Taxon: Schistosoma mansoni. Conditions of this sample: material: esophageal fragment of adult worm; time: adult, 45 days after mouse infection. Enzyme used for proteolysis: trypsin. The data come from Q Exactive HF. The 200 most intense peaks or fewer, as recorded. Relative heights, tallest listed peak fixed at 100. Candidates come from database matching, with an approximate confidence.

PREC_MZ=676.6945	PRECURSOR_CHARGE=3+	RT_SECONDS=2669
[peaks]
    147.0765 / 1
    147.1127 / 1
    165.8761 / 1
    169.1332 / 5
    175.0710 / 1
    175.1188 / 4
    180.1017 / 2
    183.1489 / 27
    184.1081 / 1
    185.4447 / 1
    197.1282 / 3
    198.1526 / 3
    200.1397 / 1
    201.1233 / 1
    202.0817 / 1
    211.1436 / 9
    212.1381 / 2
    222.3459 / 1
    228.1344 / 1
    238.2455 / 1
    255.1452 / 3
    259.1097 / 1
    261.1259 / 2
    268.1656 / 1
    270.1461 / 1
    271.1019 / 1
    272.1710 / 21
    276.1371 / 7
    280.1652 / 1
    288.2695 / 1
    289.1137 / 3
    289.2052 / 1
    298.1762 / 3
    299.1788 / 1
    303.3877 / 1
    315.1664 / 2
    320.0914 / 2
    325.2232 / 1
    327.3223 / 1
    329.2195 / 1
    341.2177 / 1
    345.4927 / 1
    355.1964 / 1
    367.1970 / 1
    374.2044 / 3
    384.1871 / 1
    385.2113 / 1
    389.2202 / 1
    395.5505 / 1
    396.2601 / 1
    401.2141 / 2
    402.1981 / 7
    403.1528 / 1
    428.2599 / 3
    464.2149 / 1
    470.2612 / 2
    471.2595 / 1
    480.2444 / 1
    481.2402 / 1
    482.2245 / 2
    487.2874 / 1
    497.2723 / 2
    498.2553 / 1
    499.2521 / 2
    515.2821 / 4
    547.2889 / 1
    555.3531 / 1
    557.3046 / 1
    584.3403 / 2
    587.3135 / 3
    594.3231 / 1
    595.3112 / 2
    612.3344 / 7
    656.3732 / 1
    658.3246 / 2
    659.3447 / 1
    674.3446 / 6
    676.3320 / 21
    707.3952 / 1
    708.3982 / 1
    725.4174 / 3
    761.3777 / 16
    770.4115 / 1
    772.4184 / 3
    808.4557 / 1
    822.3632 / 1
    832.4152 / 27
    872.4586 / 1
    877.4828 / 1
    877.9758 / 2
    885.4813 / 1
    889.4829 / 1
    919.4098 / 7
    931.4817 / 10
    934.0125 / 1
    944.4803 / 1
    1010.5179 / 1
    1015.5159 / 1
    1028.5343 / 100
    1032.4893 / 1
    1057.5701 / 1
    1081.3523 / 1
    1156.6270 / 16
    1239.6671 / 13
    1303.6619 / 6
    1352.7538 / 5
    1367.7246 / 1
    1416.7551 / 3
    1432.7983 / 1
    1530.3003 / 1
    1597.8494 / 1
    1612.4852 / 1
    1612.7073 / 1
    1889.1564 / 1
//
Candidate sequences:
* PLSSNLLM[Oxidation]KPVASSSVEPR: 0.99
Mods: oxidation on M8 | Molecular formula: C87H150N24O29S | Theoretical neutral mass: 2027.0721 Da | Mass error: -5.2 ppm | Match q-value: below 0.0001 | From protein: L-lactate dehydrogenase (G4VQZ4) | Location: 2-20 | Protein's organism: Schistosoma mansoni | Measured neutral mass: 2027.062 Da | Residues the ladder does not order: P1-L2, S15-V16
Ions assigned: 1028.5343 -> y10, 832.4152 -> y8, 183.1489 -> a2, 272.1710 -> y2, 761.3777 -> y7, 1156.6270 -> y11, 1239.6671 -> y12-CH4SO, 931.4817 -> y9, 211.1436 -> b2, 402.1981 -> internal-LSSN, 612.3344 -> b6, 276.1371 -> internal-M[Oxidation]K, 674.3446 -> y6, 1303.6619 -> y12, 169.1332 -> internal-PV-CO, 1352.7538 -> y13-CH4SO, 175.1188 -> y1, 298.1762 -> b3, 289.1137 -> internal-SSN, 725.4174 -> b7, 587.3135 -> y5, 255.1452 -> y2-NH3, 197.1282 -> internal-PV, 1416.7551 -> y13, 315.1664 -> internal-SNL, 482.2245 -> b5-NH3, 499.2521 -> b5, 595.3112 -> b6-NH3, 584.3403 -> a6, 401.2141 -> y3, 261.1259 -> internal-LM[Oxidation], 384.1871 -> y3-NH3, 1010.5179 -> y10-H2O, 389.2202 -> internal-LM[Oxidation]K, 808.4557 -> b8-CH4SO, 268.1656 -> internal-PVA, 325.2232 -> internal-KPV, 367.1970 -> b4-H2O, 872.4586 -> b8, 202.0817 -> internal-SN, 355.1964 -> internal-PVAS, 396.2601 -> internal-KPVA, 594.3231 -> b6-H2O, 385.2113 -> b4, 280.1652 -> b3-H2O, 481.2402 -> b5-H2O, 341.2177 -> internal-NLL, 147.0765 -> internal-SS-CO, 228.1344 -> internal-NL, 201.1233 -> internal-LS, 271.1019 -> internal-SSN-H2O, 175.0710 -> internal-SS, 299.1788 -> b3 isotope
Further peaks fit a co-eluting peptide: KAAADTTLLQASSNVEPVGR, charge 3, m/z 676.69; its peaks: 200.1397 -> b2, 428.2599 -> y4, 557.3046 -> y5, 656.3732 -> y6, 770.4115 -> y7, 772.4184 -> b8, 944.4803 -> y9, 1015.5159 -> y10